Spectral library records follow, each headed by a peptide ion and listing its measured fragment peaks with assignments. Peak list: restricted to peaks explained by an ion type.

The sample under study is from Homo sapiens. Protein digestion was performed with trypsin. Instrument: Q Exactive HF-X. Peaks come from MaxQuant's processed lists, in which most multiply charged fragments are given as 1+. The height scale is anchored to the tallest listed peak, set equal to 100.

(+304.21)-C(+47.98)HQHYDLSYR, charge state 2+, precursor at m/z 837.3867
<peaks>
110.0717 10 immonium H
112.0873 3 immonium R-NH3
136.0756 4 immonium Y
158.0925 9 y1-NH3
175.1192 36 y1
305.2142 28 tag ion
321.1562 7 y2-NH3
338.1825 11 y2
403.1842 4 internal-HQH
408.1882 5 y3-NH3
416.1574 5 internal-HYD
425.2149 21 y3
456.2093 17 b1
538.2990 100 y4
565.2743 6 a2
593.2680 16 b2
653.3253 30 y5
721.3279 9 b3
816.3903 20 y6
953.4462 26 y7
1081.5061 51 y8
1136.4757 7 b6
1201.5488 13 y9-NH3
</peaks>
Match probability: 90%

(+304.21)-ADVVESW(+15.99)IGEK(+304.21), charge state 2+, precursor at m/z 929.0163
<peaks>
305.2144 42 tag ion
348.2563 11 a1
376.2516 31 b1
451.3205 69 y1
491.2791 100 b2
562.3529 13 a3
580.3634 21 y2
590.3480 64 b3
637.3850 74 y3
661.4218 6 a4
689.4167 49 b4
750.4696 24 y4
790.4642 7 a5
818.4595 57 b5
877.4976 8 a6
887.4808 16 b6-H2O
905.4910 38 b6
934.5332 59 y5-H2O
952.5440 8 y5
1021.5657 3 y6-H2O
1039.5764 21 y6
1079.5714 4 a7
1089.5553 12 b7-H2O
1107.5643 29 b7
1150.6112 5 y7-H2O
1168.6169 17 y7
1220.6501 14 b8
1267.6877 10 y8
1366.7518 7 y9
1406.7151 8 b10
1481.7792 4 y10
1857.0382 71 parent
</peaks>
Match probability: 90%